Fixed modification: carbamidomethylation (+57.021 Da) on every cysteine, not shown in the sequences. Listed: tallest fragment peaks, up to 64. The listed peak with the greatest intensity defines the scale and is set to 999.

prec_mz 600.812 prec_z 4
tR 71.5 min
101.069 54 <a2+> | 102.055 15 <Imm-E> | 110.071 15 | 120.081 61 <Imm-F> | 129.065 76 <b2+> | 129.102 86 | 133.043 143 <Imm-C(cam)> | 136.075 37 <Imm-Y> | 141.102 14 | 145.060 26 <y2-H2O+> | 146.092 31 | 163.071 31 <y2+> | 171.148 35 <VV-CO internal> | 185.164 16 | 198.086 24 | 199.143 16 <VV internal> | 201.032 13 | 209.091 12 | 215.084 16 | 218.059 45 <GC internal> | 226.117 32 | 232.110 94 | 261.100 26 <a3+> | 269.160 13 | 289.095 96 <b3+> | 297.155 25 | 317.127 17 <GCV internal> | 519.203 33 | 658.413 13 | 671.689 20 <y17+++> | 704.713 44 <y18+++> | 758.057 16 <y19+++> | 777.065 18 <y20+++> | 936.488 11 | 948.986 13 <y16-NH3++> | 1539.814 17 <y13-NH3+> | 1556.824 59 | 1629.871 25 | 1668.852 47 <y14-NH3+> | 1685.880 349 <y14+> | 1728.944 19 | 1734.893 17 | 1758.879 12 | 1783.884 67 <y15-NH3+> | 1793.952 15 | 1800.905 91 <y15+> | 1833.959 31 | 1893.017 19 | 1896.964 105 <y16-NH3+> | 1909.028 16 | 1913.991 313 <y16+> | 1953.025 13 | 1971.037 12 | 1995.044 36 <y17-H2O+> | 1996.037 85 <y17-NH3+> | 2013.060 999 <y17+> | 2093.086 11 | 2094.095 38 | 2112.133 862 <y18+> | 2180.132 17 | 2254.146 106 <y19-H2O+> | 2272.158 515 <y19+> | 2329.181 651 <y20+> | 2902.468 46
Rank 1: AGCVVLDEAFRRYRNLLFGSG
ID confidence: fairly confident
Chemical formula: C106H166N32O30S
Monoisotopic mass: 2399.2168 Da
Explained intensity: 86%
Bonds covered: 8 of 20
Taxon: Mus musculus
Observed mass: 2399.219 Da

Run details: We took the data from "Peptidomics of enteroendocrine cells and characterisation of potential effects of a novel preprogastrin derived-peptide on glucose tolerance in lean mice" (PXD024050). Derived from Mus musculus. Undigested sample; no protease applied. Acquired on Q Exactive.